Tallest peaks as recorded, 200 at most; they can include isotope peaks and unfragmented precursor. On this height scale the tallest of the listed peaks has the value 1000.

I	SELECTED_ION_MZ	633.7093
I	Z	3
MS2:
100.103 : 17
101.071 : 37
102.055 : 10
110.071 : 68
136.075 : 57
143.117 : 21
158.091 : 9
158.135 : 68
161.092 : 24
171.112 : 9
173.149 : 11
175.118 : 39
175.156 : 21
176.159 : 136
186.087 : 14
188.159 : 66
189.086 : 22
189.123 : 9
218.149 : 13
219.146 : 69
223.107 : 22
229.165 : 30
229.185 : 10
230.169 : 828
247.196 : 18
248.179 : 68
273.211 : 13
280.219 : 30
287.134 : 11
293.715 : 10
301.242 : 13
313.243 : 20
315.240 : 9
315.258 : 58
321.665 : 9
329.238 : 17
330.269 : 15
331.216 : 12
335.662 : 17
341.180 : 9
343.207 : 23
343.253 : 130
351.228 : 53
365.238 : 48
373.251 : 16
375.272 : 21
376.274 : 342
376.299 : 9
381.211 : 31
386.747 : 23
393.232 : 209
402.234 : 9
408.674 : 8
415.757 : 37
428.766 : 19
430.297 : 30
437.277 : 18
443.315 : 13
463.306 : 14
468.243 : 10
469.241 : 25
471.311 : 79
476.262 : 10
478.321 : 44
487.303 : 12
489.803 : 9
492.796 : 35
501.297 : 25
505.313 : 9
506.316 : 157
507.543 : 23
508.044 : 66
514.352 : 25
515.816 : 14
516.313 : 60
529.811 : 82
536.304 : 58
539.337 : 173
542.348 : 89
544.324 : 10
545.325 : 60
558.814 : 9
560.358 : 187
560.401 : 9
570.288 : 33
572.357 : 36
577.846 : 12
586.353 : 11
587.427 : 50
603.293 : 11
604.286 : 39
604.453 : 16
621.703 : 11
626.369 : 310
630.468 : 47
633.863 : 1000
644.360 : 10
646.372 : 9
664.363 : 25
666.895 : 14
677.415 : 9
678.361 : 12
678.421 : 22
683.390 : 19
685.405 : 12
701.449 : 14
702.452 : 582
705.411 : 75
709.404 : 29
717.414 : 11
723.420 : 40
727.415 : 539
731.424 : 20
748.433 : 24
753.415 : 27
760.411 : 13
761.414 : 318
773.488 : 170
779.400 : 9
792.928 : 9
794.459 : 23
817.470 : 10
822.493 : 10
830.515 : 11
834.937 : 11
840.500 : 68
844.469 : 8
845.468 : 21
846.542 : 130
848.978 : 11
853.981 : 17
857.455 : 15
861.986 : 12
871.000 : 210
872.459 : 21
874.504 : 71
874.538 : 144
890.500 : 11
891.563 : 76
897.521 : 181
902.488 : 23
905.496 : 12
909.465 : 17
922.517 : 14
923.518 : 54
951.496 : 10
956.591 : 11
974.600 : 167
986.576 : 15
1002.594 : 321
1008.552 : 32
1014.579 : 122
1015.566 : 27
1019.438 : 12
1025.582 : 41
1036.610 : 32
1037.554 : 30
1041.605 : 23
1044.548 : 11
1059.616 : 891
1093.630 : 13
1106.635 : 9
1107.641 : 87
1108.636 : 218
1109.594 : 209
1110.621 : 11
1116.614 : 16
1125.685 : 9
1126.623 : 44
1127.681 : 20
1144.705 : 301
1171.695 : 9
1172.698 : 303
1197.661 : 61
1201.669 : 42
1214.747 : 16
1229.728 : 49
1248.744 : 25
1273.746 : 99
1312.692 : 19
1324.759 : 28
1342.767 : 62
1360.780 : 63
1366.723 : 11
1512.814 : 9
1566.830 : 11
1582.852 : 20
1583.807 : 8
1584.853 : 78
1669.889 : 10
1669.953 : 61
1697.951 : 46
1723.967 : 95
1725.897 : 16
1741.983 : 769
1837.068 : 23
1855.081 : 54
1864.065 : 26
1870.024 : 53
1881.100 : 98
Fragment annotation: 101.07 Imm-Q | 136.08 Imm-Y | 143.12 internal GI-28 | 158.09 internal QG-28 | 161.09 internal TS-28 | 171.11 internal GI | 186.09 internal QG | 189.09 internal TS | 230.17 whole tag | 287.13 internal TQG | 376.27 y1 | 428.77 b4-18^2+ | 492.80 b5-18^2+ | 539.34 y2 | 577.85 b7-18^2+ | 587.43 b1 | 626.37 y3 | 702.45 b2 | 709.40 y4-18 | 727.42 y4 | 753.42 b10-18^2+ | 773.49 b3 | 822.49 y5-18 | 840.50 y5 | 846.54 a4 | 874.54 b4 | 897.52 y6 | 974.60 a5 | 1002.59 b5 | 1008.55 y7-17 | 1025.58 y7 | 1041.61 b6-18 | 1059.62 b6 | 1109.59 y8-17 | 1126.62 y8 | 1144.71 a7 | 1172.70 b7 | 1197.66 y9 | 1273.75 b8 | 1312.69 y10 | 1342.77 b9-18 | 1360.78 b9
Leading candidate: [TMT6plex]-K[TMT6plex]DATQGITSYK[TMT6plex]
Certainty: 99%
Other possibilities: none in contention
Calculated monoisotopic mass: 1898.1082 Da; From protein: 26S proteasome non-ATPase regulatory subunit 8 (NEMVEDRAFT_v1g190193, A7SIL7); Protein positions: 241-251; Measured neutral mass: 1898.106 Da; Stretches of unproven order: none

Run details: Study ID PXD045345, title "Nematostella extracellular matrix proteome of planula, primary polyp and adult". The sample was obtained from Nematostella vectensis. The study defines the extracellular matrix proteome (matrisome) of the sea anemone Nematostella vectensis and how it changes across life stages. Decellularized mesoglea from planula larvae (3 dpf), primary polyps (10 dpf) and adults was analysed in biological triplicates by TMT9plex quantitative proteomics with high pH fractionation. The sample: material: decellularized mesoglea (extracellular matrix). Digestion: trypsin. Spectra from Q Exactive.